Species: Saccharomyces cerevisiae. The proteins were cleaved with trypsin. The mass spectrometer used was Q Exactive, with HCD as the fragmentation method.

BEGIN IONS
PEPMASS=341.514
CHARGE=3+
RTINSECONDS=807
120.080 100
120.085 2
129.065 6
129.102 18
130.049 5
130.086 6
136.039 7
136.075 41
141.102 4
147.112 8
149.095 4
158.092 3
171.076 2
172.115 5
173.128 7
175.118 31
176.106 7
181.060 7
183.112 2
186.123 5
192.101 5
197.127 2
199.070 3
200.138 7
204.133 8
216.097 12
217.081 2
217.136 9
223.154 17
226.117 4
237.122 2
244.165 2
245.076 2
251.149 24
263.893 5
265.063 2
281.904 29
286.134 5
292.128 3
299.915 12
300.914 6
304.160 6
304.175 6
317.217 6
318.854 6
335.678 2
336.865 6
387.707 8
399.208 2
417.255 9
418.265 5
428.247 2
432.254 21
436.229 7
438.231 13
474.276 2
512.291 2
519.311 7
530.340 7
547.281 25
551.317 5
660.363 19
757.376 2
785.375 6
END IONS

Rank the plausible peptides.
FTNLDKER, 99%

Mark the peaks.
| m/z | ion |
|---|---|
| 120.080 | Imm-F |
| 158.092 | y1-NH3 |
| 175.118 | y1 |
| 304.160 | y2 |
| 387.707 | y6++ |
| 432.254 | y3 |
| 438.231 | y7++ |
| 547.281 | y4 |
| 660.363 | y5 |
| 757.376 | y6-NH3 |